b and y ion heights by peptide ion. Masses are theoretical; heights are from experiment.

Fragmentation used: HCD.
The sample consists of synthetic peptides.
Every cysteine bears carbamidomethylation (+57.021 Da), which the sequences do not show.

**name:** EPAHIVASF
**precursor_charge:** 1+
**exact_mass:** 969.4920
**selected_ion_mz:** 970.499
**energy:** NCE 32
MZ | relative abundance | Annotation
----- | ----- | -----
435.199 | 8564 | b4
548.283 | 10000 | b5
647.351 | 5308 | b6
673.367 | 2443 | y6
718.388 | 2715 | b7
805.420 | 2430 | b8

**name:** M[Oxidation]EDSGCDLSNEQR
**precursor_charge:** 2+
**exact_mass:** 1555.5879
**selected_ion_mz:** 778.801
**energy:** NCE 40
MZ | relative abundance | Annotation
----- | ----- | -----
175.119 | 9409 | y1
277.085 | 2839 | b2
303.178 | 9180 | y2
392.112 | 2952 | b3
432.220 | 2849 | y3
546.263 | 5444 | y4
633.295 | 9404 | y5
746.379 | 10000 | y6
861.406 | 5459 | y7
1021.437 | 3342 | y8
1078.458 | 5571 | y9
1165.490 | 5811 | y10
1280.517 | 5811 | y11

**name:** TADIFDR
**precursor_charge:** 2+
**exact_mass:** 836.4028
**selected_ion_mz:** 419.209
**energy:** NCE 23
MZ | relative abundance | Annotation
----- | ----- | -----
173.092 | 4929 | b2
175.119 | 795 | y1
288.119 | 2401 | b3
290.146 | 382 | y2
368.685 | 176 | y6^2
401.203 | 432 | b4
437.214 | 3350 | y3
550.298 | 2222 | y4
665.325 | 10000 | y5
736.362 | 1350 | y6

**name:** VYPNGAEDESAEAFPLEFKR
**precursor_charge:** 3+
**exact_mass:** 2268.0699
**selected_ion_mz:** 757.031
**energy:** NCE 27
MZ | relative abundance | Annotation
----- | ----- | -----
175.119 | 626 | y1
263.139 | 2001 | b2
303.214 | 141 | y2
395.235 | 4064 | y6^2
450.282 | 616 | y3
468.769 | 1310 | y7^2
504.287 | 314 | y8^2
568.809 | 455 | y9^2
579.325 | 646 | y4
604.327 | 249 | y10^2
647.843 | 336 | y11^2
692.409 | 546 | y5
712.364 | 346 | y12^2
769.878 | 579 | y13^2
789.462 | 8075 | y6
834.399 | 722 | y14^2
869.918 | 539 | y15^2
898.429 | 2341 | y16^2
936.530 | 1422 | y7
955.450 | 1708 | y17^2
1003.976 | 10000 | y18^2
1007.567 | 953 | y8
1136.610 | 572 | y9
1207.647 | 309 | y10
1294.679 | 381 | y11
1423.722 | 257 | y12

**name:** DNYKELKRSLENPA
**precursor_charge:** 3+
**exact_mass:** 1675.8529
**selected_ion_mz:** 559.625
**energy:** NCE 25
MZ | relative abundance | Annotation
----- | ----- | -----
187.108 | 5444 | y2
230.077 | 246 | b2
301.151 | 264 | y3
393.140 | 47 | b3
514.298 | 154 | y9^2
624.341 | 135 | b10^2
642.867 | 102 | y11^2
688.862 | 1195 | b11^2
724.399 | 301 | y12^2
745.884 | 10000 | b12^2
786.410 | 61 | y7

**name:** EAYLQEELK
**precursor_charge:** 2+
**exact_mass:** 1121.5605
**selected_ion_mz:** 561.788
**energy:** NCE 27
MZ | relative abundance | Annotation
----- | ----- | -----
147.113 | 3171 | y1
201.087 | 2308 | b2
260.197 | 1743 | y2
364.150 | 1838 | b3
380.216 | 915 | y6^2
389.239 | 1168 | y3
461.748 | 2893 | y7^2
477.234 | 490 | b4
518.282 | 5400 | y4
605.293 | 558 | b5
646.341 | 10000 | y5
759.425 | 7476 | y6
922.488 | 4531 | y7